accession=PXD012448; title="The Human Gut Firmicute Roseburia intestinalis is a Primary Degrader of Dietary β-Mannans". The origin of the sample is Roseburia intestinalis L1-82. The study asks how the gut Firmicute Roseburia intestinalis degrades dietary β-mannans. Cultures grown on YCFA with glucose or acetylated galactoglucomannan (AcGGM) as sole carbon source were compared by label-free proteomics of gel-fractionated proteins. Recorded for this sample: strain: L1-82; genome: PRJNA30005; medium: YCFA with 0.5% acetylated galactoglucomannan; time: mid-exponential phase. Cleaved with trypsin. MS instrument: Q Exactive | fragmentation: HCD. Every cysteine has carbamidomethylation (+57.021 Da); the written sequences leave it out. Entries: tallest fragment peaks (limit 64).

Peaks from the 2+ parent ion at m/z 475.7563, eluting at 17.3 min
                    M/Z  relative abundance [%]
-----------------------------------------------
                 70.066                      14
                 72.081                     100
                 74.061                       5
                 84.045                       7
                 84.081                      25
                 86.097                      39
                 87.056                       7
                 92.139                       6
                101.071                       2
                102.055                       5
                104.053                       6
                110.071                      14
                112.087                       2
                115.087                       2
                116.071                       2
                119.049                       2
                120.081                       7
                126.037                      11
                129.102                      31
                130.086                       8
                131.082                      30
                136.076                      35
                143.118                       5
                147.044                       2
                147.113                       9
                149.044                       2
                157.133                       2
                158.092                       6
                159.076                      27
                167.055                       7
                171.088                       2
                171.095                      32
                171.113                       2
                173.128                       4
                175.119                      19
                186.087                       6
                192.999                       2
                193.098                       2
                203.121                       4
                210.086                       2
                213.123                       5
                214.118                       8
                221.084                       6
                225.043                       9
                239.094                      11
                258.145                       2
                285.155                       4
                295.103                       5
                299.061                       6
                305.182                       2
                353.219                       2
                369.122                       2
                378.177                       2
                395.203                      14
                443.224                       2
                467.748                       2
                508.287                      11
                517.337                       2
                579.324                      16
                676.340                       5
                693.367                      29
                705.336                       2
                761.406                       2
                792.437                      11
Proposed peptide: SAVNAIGYR, 99%
Molecular formula: C41H67N13O13 | Calculated monoisotopic mass: 949.4981 Da | Matched intensity: 59% | Cleavages seen: 6 of 8 | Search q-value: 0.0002 | Protein's organism: Roseburia intestinalis | Measured neutral mass: 949.498 Da | Order not fixed by the main ion series: S1-A2, G7-Y8
Peaks accounted for: imm(V) (72.081); imm(L/I) (86.097); imm(N) (87.056); imm(R-NH3) (112.087); a2+ (131.082); imm(Y) (136.076); AV-CO internal (143.118); y1-NH3+ (158.092); b2+ (159.076); AV internal (171.113); y1+ (175.119); NA internal (186.087); VN internal (214.118); b3+ (258.145); AVN internal (285.155); y3-NH3+ (378.177); y3+ (395.203); b5+ (443.224); y4+ (508.287); y5+ (579.324); y6-NH3+ (676.340); y6+ (693.367); y7+ (792.437)